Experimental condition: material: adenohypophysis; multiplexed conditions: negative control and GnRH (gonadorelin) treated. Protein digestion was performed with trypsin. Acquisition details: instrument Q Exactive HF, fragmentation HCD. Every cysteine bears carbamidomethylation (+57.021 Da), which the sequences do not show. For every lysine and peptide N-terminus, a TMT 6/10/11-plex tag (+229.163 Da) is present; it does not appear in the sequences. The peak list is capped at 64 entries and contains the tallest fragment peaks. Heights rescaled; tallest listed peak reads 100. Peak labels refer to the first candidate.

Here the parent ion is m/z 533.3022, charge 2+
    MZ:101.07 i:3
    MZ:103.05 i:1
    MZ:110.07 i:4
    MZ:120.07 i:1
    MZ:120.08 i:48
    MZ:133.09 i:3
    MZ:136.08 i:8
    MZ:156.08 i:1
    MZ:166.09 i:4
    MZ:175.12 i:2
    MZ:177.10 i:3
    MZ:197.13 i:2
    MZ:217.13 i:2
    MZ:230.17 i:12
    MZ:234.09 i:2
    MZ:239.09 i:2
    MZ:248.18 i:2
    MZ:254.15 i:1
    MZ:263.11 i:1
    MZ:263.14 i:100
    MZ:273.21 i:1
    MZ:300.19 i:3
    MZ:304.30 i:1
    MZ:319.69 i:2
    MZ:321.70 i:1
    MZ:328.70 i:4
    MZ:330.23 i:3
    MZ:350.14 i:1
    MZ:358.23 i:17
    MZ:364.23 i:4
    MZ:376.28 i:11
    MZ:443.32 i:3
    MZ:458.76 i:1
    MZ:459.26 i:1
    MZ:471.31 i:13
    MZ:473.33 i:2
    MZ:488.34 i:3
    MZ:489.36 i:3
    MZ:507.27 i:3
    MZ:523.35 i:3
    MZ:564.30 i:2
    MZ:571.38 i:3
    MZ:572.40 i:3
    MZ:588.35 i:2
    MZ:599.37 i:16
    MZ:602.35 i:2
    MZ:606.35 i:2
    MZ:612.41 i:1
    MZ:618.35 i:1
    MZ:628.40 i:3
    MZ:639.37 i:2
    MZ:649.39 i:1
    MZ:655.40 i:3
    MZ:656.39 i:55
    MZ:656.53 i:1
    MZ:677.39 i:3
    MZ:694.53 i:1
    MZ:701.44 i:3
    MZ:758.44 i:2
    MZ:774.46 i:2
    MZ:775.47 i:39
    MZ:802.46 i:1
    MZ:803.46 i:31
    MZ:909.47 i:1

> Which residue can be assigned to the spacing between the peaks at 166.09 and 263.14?
Between the peaks lies a gap of 97.05, matching proline (P), for which the residue mass is 97.05.

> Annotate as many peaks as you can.
101.07 imm(Q), 120.08 imm(F), 166.09 y1, 230.17 whole tag, 263.14 y2, 330.23 a1, 358.23 b1, 443.32 a2, 471.31 b2, 571.38 a3, 599.37 b3, 628.40 a4, 639.37 b4-NH3, 656.39 b4, 775.47 a5, 803.46 b5

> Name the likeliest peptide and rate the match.
QLQGFPF
Confidence: secure, 98%

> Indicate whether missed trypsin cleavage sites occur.
No.